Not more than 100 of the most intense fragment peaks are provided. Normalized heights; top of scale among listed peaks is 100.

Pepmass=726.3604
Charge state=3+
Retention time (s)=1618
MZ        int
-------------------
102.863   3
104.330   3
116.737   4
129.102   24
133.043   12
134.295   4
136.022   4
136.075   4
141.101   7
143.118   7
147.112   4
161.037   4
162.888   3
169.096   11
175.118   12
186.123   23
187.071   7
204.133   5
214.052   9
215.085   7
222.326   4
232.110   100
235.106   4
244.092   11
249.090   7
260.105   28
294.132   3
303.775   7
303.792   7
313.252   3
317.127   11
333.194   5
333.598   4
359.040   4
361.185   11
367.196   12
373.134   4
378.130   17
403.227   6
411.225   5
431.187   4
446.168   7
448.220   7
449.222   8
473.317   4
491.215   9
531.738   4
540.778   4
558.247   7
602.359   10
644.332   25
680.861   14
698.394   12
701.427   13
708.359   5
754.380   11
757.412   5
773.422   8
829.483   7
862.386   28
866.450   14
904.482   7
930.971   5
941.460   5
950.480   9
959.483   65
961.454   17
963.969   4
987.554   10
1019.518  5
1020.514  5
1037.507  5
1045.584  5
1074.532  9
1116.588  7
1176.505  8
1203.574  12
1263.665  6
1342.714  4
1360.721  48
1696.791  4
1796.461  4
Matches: {"C[+57.0215]VGEGEGKPFEGTQVEK[+57.0215]IR": "75%", "none of these": "25%"}
Identified fragments:
133.043 → a1
175.118 → y1
186.123 → internal GK
187.071 → internal GE
232.110 → a2
244.092 → internal GEG
260.105 → b2
317.127 → b3
373.134 → internal GEGE
431.187 → internal PFEG
446.168 → b4
473.317 → y3
602.359 → y4
680.861 → y11^2
701.427 → y5
773.422 → y13^2
829.483 → y6
866.450 → y15^2
930.971 → y16^2
950.480 → y17-18^2
959.483 → y17^2
987.554 → y8
1116.588 → y9
1263.665 → y10
1342.714 → y11-18
1360.721 → y11

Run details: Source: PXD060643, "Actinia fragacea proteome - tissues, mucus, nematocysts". The sample was sourced from Actinia fragacea. Sample details: extract: SDT buffer protein extract, trypsin digest. Peptides were produced with trypsin as the protease. Setup: Q Exactive HF, HCD.